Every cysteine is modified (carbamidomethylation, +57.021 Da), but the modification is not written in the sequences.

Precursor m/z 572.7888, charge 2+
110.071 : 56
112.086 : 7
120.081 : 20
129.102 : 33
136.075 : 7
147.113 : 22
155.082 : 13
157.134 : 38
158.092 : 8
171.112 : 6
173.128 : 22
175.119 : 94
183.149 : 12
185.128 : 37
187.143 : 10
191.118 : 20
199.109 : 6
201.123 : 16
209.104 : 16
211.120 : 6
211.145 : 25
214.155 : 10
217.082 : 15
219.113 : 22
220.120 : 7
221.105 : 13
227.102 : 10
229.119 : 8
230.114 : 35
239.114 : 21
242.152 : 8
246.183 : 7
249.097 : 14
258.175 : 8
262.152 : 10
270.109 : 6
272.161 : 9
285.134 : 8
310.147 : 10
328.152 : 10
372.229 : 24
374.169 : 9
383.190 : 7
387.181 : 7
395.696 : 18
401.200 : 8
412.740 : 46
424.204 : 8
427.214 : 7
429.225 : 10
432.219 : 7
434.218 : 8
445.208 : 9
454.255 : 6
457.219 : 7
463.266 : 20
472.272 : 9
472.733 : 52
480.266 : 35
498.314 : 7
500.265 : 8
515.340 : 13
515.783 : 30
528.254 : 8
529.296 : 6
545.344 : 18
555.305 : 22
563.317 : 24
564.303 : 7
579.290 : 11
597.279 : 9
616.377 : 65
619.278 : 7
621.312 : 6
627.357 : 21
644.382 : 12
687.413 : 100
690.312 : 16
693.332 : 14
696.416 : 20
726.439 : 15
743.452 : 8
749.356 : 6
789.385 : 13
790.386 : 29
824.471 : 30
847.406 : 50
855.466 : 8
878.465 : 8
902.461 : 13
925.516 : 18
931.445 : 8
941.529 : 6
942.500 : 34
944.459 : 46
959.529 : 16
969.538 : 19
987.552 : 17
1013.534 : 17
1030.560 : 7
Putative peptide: VTPGPNFQER - 0.99
Formula: C50H77N15O16; Calculated monoisotopic mass: 1143.5673 Da; Explained intensity: 23%; Source protein: Palmdelphin (PALMD, Q3MHH7); Residues: 277-286; Measured neutral mass: 1143.563 Da; Order not fixed by the main ion series: V1-T2, Q8-E9
Annotation: 175.119 y1; 432.219 y3; 579.290 y4; 693.332 y5; 790.386 y6; 395.696 y6++; 847.406 y7; 424.204 y7++; 944.459 y8; 472.733 y8++; 201.123 b2; 158.092 y1-NH3; 387.181 y6-NH3++; 173.128 a2; 112.086 imm. R-NH3; 120.081 imm. F

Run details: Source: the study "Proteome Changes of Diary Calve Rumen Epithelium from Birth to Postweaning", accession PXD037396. organism=Bos taurus. Experimental condition: strain: Holstein; material: rumen epithelium. The digestion used trypsin. MS2 spectra: HCD, acquired on Q Exactive HF.